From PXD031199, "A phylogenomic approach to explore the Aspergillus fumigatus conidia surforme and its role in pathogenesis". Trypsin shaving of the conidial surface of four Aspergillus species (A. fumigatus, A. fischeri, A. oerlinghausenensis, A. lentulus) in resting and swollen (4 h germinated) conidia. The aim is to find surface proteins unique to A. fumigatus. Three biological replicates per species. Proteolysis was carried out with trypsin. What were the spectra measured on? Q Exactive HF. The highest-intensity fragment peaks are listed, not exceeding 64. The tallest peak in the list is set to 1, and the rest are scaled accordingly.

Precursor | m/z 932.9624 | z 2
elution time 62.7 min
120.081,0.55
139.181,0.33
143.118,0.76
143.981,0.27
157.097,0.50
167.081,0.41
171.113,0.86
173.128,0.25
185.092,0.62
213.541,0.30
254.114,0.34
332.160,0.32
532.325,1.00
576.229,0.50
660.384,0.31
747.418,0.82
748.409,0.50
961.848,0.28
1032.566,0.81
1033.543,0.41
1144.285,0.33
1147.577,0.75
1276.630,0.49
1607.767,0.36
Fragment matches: 120.081 -> immonium F; 143.118 -> a2; 157.097 -> internal-SP-CO; 167.081 -> internal-SP-H2O; 171.113 -> b2; 185.092 -> internal-SP; 332.160 -> internal-PSF; 532.325 -> y4; 576.229 -> internal-PSFED; 660.384 -> y5; 747.418 -> y6; 1032.566 -> y8; 1147.577 -> y9; 1276.630 -> y10; 1607.767 -> y13
First choice: AVSPSFEDVWSQPRLF
Certainty: firm, 99%
Other contenders: none close
PTMs: none | Precursor mass error: -2.8 ppm | Share of listed intensity explained: 75% | Bonds covered: 8 of 15 | Termini: one end was not made by the enzyme